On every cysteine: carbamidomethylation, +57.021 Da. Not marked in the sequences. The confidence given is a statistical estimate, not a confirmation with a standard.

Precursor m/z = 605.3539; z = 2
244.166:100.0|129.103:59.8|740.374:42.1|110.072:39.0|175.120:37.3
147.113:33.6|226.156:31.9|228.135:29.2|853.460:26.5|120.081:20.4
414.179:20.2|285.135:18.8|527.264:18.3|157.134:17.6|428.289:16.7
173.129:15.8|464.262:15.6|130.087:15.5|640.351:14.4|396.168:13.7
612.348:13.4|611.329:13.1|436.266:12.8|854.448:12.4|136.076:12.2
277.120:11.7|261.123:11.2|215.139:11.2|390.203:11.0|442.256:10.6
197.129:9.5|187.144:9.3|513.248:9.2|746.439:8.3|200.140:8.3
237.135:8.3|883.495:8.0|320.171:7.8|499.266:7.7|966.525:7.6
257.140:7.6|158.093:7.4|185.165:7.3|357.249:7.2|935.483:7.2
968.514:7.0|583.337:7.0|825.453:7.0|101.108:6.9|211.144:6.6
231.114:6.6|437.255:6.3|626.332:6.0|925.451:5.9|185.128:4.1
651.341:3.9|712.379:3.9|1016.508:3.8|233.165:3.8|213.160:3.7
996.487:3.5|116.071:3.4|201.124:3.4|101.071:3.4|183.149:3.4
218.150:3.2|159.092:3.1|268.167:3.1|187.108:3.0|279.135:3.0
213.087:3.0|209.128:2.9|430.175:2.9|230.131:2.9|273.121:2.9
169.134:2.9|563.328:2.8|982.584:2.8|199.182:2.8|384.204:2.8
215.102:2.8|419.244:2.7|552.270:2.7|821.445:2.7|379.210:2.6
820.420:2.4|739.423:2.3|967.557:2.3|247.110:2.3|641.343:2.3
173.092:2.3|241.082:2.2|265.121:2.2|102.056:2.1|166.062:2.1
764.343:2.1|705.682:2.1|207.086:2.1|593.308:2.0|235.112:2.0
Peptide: GGIVHFEILPK (confident)
PTMs: none
Molecular formula: C58H92N14O14
Monoisotopic mass: 1208.6917 Da
Mass error: +1.2 ppm
Share of listed intensity explained: 57%
Bonds covered: 8 of 10
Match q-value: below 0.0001
Protein match: Acetolactate synthase (NCU07982, V5INN6)
Organism: Neurospora crassa
Precursor neutral mass: 1208.693 Da
Order not fixed by the main ion series: G1-I3
Annotated peaks: 101.108 = immonium K, 102.056 = immonium E, 110.072 = immonium H, 120.081 = immonium F, 129.103 = y1-H2O, 130.087 = y1-NH3, 147.113 = y1, 200.140 = a3, 226.156 = y2-H2O, 228.135 = b3, 244.166 = y2, 357.249 = y3, 384.204 = internal-VHF, 390.203 = internal-FEI, 396.168 = internal-HFE-H2O, 414.179 = internal-HFE, 436.266 = a5, 442.256 = y7(2+), 464.262 = b5, 513.248 = internal-VHFE, 527.264 = internal-HFEI, 583.337 = a6, 611.329 = b6, 712.379 = a7, 740.374 = b7, 746.439 = y6, 853.460 = b8, 883.495 = y7, 982.584 = y8

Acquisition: Sample: Neurospora crassa. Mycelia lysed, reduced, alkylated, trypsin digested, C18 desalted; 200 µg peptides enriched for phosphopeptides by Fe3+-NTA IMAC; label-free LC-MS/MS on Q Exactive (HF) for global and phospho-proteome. Sample conditions: strain: FGSC 2489; genotype: wild type; medium: Vogel's salts, pre-grown on 2% sucrose; treatment: D-xylose; dose: 2 mM; time: 2 minute. For digestion, trypsin was used.